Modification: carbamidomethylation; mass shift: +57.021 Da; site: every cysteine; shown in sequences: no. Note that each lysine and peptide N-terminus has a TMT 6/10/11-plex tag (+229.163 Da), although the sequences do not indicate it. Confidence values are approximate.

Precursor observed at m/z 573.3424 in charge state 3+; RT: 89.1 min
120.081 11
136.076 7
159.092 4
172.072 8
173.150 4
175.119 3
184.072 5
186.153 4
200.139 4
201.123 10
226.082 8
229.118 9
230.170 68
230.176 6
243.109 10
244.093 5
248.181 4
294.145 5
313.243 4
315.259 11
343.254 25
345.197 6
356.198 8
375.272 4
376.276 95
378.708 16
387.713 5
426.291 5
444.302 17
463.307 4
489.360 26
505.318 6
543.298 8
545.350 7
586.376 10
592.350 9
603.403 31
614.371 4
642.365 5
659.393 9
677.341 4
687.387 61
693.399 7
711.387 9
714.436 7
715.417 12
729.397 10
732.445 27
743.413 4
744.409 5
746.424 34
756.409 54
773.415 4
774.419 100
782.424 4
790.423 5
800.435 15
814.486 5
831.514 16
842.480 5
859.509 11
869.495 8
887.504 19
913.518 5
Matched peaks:
376.276 y1
489.360 y2
603.403 y3
732.445 y4
831.514 y5
343.254 b1
444.302 b2
687.387 b4
774.419 b5
887.504 b6
586.376 y3-NH3
714.436 y4-H2O
715.417 y4-NH3
814.486 y5-NH3
426.291 b2-H2O
756.409 b5-H2O
869.495 b6-H2O
315.259 a1
545.350 a3
659.393 a4
746.424 a5
859.509 p 2+
201.123 internal SI
226.082 internal EN-H2O
229.118 internal VE
244.093 internal EN
230.170 whole tag
Match: ITENSIVENLK
Reliability: very high
Molecular formula: C70[13C]8H134N16[15N]2O24 | Calculated monoisotopic mass: 1717.0027 Da | Precursor error: +1.5 ppm | Intensity explained: 75% | Protein match: Unconventional myosin-Ie (MYO1E, Q12965) | Protein positions: 30-40 | Species: Homo sapiens | Neutral mass: 1717.005 Da | Stretches of unproven order: E3-N4

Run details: Source species: Homo sapiens. Conditions of this sample: run type: fraction series; material: cells; fraction: 4. Digestion protease: trypsin. Note that the data were acquired on Q Exactive HF with HCD fragmentation.